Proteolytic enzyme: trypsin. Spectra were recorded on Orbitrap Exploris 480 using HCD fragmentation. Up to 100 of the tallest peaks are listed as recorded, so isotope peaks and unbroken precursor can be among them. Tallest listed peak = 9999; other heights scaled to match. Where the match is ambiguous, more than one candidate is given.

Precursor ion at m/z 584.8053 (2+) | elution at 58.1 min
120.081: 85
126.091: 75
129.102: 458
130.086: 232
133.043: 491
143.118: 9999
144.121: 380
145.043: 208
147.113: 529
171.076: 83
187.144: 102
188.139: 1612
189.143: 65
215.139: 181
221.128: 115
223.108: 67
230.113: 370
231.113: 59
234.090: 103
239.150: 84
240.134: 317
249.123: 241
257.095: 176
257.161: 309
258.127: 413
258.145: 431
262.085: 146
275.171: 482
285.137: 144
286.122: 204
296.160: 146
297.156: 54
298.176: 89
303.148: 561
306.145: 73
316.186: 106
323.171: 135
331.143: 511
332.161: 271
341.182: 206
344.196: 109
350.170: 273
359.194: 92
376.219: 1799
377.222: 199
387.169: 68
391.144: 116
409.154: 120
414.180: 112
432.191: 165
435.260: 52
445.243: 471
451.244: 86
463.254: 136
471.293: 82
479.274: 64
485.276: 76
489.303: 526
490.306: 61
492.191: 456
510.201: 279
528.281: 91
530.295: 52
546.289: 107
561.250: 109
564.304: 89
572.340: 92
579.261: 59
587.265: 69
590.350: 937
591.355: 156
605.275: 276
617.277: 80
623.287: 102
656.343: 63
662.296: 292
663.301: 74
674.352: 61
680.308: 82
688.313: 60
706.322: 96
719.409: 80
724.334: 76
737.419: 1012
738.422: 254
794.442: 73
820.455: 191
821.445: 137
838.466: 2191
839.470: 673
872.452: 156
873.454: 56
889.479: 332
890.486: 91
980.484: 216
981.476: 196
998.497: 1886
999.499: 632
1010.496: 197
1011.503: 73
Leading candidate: [Carbamidomethyl]-LC[Carbamidomethyl]TFTITQK [highly likely, 85%]
PTMs: carbamidomethylation on the N-terminus and carbamidomethylation on C2 | Bonds covered: 8 of 8 | Observed mass: 1167.596 Da
Identified fragments:
120.081  imm. F
129.102  y1-H2O
130.086  y1-NH3
133.043  imm. C(cam)
143.118  a1
144.121  a1 iso1
147.113  y1
187.144  TI-CO internal
215.139  TI internal
221.128  TF-CO internal
230.113  TQ internal
231.113  TF-H2O internal
234.090  C[Carbamidomethyl]T-CO internal
249.123  TF internal
257.161  y2-H2O
258.145  y2-NH3
262.085  C[Carbamidomethyl]T internal
275.171  y2
298.176  TIT-H2O internal
303.148  a2
316.186  TIT internal
331.143  b2
332.161  TFT-H2O internal
350.170  TFT internal
359.194  y3-NH3
376.219  y3
377.222  y3 iso1
391.144  C[Carbamidomethyl]TF-H2O internal
409.154  C[Carbamidomethyl]TF internal
414.180  b3-H2O
432.191  b3
463.254  TFTI internal
471.293  y4-H2O
489.303  y4
490.306  y4 iso1
510.201  C[Carbamidomethyl]TFT internal
561.250  b4-H2O
572.340  y5-H2O
579.261  b4
590.350  y5
591.355  y5 iso1
662.296  b5-H2O
663.301  b5-H2O iso1
680.308  b5
719.409  y6-H2O
737.419  y6
738.422  y6 iso1
820.455  y7-H2O
821.445  y7-NH3
838.466  y7
839.470  y7 iso1
980.484  y8-H2O
998.497  y8
999.499  y8 iso1